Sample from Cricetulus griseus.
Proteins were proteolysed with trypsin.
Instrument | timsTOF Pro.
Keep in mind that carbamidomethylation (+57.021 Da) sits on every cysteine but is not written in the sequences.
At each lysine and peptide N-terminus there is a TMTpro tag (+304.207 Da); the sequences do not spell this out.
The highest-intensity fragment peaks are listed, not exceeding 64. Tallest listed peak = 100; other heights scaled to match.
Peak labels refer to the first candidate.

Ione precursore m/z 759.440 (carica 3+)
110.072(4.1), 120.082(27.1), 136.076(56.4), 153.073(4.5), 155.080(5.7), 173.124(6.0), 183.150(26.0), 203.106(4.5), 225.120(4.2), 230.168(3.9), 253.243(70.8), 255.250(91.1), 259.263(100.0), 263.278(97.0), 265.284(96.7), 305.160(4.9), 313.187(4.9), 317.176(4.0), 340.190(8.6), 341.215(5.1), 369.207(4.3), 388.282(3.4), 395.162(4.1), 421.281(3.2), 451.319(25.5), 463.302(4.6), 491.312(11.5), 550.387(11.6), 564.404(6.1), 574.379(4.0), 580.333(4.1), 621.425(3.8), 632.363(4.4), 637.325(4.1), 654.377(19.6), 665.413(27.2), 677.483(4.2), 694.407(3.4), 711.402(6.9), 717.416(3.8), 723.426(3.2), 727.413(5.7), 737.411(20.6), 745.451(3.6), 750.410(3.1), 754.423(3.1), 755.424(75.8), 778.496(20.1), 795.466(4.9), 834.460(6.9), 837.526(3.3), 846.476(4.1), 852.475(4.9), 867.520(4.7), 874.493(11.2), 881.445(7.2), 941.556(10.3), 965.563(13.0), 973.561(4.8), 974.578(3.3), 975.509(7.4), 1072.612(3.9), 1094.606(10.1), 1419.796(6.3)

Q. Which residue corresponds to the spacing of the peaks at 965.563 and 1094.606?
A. The step is 129.043; glutamate (E) has residue mass 129.043 and matches it.

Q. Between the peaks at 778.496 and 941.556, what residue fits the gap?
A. A difference of 163.060 is observed; it matches tyrosine (Y), residue mass 163.063.

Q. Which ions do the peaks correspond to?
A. 451.319 y1, 550.387 y2, 665.413 y3, 778.496 y4, 941.556 y5, 491.312 b2, 654.377 b3, 755.424 b4, 852.475 b5, 965.563 b6, 1094.606 b7, 737.411 b4-H2O, 834.460 b5-H2O, 136.076 imm Y

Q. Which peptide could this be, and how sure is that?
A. SVYTPLELQYIDVK [confident, 99%]

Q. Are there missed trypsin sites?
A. Missed sites: 0.